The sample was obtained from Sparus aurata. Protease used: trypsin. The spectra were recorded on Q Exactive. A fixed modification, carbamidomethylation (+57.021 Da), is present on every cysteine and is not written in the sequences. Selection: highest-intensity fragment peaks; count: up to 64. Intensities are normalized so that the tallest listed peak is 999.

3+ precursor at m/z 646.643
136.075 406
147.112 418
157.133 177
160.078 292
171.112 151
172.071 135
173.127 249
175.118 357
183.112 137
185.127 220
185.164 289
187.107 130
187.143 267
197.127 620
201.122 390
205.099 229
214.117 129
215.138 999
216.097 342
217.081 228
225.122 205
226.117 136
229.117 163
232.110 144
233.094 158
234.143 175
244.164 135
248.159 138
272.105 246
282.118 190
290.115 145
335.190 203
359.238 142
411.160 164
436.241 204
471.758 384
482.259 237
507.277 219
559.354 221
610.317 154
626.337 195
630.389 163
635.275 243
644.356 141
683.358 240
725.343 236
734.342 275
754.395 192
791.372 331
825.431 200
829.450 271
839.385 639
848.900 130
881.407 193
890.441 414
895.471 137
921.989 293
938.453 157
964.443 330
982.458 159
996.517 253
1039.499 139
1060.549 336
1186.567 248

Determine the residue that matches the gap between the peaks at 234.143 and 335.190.
gap=101.047; residue=threonine (T); residue mass=101.048

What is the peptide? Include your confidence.
1) EIESGHVFTVNDQFTSK (99%)

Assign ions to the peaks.
a2 = 215.138, y7 = 839.385, y1 = 147.112, b7-H2O = 734.342, y10 = 1186.567, b6-H2O = 635.275, y4 = 482.259, y6 = 725.343, b2-H2O = 225.122, y3 = 335.190, b8-H2O = 881.407, SGH internal = 282.118, y2 = 234.143, ESGH internal = 411.160, b9-H2O = 982.458, y8 = 938.453, y5 = 610.317, y9 = 1039.499
Probably co-isolated: MTGLVDEAIDTK, 2+, precursor 646.82. Ions: b2 = 233.094, y2 = 248.159, b3 = 290.115, y7 = 791.372, y8 = 890.441, y10 = 1060.549